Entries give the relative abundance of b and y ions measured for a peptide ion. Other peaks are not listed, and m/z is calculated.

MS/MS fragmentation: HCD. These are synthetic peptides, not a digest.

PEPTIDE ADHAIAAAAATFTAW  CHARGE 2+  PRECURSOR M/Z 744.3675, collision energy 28
205.097 100 y1+
276.134 68 y2+
324.130 11 b3+
361.185 6 b8++
377.182 17 y3+
395.167 25 b4+
396.704 30 b9++
432.222 47 b10++
482.746 59 b11++
508.251 28 b5+
524.250 8 y4+
556.280 6 b12++
579.289 30 b6+
606.804 25 b13++
625.298 3 y5+
642.323 7 b14++
650.326 39 b7+
651.336 8 y13++
721.363 55 b8+
792.400 69 b9+
863.437 81 b10+
964.485 40 b11+
1111.553 6 b12+
1212.601 12 b13+
1283.638 6 b14+

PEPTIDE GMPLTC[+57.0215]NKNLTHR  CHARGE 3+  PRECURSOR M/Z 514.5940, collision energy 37
175.119 65 y1+
189.069 17 b2+
207.116 5 y3++
312.178 25 y2+
384.727 3 y6++
413.226 58 y3+
441.749 5 y7++
521.764 34 y8++
526.310 60 y4+
572.288 100 y9++
628.830 59 y10++
640.353 76 y5+
677.356 59 y11++
768.448 26 y6+
882.490 39 y7+
1042.521 32 y8+
1143.569 38 y9+
1256.653 6 y10+

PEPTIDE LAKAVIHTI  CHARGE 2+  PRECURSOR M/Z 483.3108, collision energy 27
132.102 9 y1+
185.128 28 b2+
233.150 55 y2+
313.223 10 b3+
367.240 41 b7++
370.208 35 y3+
384.261 24 b4+
391.250 100 y7++
417.763 76 b8++
426.769 90 y8++
582.361 21 y5+
596.413 25 b6+
653.398 74 y6+
733.472 38 b7+
781.493 50 y7+
834.520 5 b8+
852.530 21 y8+

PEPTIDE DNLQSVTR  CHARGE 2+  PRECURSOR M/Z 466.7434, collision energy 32
175.119 20 y1+
230.077 77 b2+
276.167 17 y2+
343.161 18 b3+
375.235 13 y3+
462.267 100 y4+
590.326 85 y5+
703.410 43 y6+

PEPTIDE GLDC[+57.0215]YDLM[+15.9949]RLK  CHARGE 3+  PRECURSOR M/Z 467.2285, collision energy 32
147.113 11 y1+
171.113 34 b2+
260.197 6 y2+
286.140 4 b3+
338.712 10 y5++
396.226 6 y6++
416.298 13 y3+
477.758 25 y7++
557.773 47 y8++
563.333 16 y4+
615.286 100 y9++
676.417 23 y5+
791.444 35 y6+
954.508 26 y7+

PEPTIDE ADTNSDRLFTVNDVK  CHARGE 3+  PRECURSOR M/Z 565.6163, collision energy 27
147.113 10 y1+
187.071 26 b2+
246.181 33 y2+
288.119 5 b3+
338.187 2 y6++
475.251 9 y4+
546.314 4 y9++
561.265 2 b10++
574.320 11 y5+
603.828 12 y10++
647.344 43 y11++
675.367 28 y6+
704.365 49 y12++
754.889 100 y13++
760.322 4 b7+
812.402 36 y14++
822.436 9 y7+
873.406 6 b8+
935.520 1 y8+
1020.474 1 b9+

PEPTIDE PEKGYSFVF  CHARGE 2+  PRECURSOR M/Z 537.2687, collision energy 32
166.086 100 y1+
227.103 15 b2+
265.155 33 y2+
331.661 1 b6++
355.198 24 b3+
405.195 26 b7++
412.223 6 y3+
454.729 6 b8++
575.282 11 b5+
662.318 10 y5+
809.383 71 b7+
847.435 3 y7+
908.451 16 b8+
976.477 2 y8+